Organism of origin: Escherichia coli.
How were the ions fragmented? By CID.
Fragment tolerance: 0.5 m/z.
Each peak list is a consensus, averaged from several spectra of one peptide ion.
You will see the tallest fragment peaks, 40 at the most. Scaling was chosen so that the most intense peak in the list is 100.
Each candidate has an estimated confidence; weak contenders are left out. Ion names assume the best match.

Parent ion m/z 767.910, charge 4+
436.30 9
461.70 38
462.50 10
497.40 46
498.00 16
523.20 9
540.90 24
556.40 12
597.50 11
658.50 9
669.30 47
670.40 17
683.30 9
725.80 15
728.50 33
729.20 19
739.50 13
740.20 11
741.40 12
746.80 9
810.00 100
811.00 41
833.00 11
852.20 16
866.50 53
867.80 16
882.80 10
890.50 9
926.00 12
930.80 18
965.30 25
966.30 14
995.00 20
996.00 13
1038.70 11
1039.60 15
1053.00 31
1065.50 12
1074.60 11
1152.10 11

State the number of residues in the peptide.
Residues: 26.

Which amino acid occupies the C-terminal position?
It is arginine (R).

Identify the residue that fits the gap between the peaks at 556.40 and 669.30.
The gap is 112.90, which matches leucine or isoleucine (L/I), residue mass 113.08.

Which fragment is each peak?
461.70 is y8²⁺, 497.40 is y9²⁺, 540.90 is y10²⁺ or b9²⁺, 556.40 is y5, 597.50 is y11²⁺, 669.30 is y6, 670.40 is y6+i, 728.50 is y13²⁺, 739.50 is b6, 810.00 is y14²⁺, 866.50 is y15²⁺, 930.80 is y16²⁺, 965.30 is b8, 966.30 is b8+i, 995.00 is y17²⁺ or b16²⁺, 1038.70 is b17²⁺, 1053.00 is y18²⁺, 1152.10 is b19²⁺

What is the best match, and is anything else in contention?
LLQQQQIIDQELYDM[+15.9949]LSARPLGVQPR, 99%

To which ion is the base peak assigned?
The identity of the m/z 810.00 peak is y14²⁺: the last 14 residues (YDMLSARPLGVQPR), charge 2+.